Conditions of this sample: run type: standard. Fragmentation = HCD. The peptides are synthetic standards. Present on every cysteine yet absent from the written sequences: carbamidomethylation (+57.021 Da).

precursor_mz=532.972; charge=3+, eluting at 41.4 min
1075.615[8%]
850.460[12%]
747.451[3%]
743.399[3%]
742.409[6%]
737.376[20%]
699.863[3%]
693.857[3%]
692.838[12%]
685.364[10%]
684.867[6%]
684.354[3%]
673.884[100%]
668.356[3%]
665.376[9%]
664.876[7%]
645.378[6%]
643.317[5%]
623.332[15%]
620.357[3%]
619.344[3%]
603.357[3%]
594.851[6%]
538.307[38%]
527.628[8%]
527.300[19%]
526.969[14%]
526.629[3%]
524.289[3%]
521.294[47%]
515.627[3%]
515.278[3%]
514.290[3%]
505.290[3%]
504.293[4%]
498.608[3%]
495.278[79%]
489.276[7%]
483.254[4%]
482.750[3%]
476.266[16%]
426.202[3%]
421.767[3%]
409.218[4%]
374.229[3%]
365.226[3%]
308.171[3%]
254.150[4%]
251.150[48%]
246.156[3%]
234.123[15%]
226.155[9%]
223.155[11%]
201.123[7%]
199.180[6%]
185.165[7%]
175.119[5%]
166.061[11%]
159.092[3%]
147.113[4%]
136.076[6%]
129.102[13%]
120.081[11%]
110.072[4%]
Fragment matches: 175.12 is y1 +R; 476.27 is y4 +GML; 623.33 is y5 +F; 737.38 is y6 +N; 850.46 is y7 +L; 1075.62 is y9 +PK; 538.31 is y9++; 594.85 is y10++ +L; 645.38 is y11++ +T; 673.88 is y12++ +G; 742.41 is y13++ +H; 495.28 is y13+++; 251.15 is b2 +LH; 308.17 is b3 +G; 409.22 is b4 +T; 747.45 is b7 +LPK; 374.23 is b7++; 664.88 is y12-H2O++; 665.38 is y12-NH3++; 504.29 is b5-H2O; 365.23 is b7-H2O++; 421.77 is b8-H2O++; 223.16 is a2; 526.97 is p-H2O+++; 527.30 is p-NH3+++; 226.16 is internal PK; 110.07 is imm. H; 120.08 is imm. F
Sequences that fit:
#1 LHGTLPKLNFGMLR (confidence 99%)
Modified residues: none | Formula: C73H121N21O17S | Calculated monoisotopic mass: 1595.8970 Da | Observed mass: 1595.894 Da | Order not shown by the fragments: P6-K7, G11-L13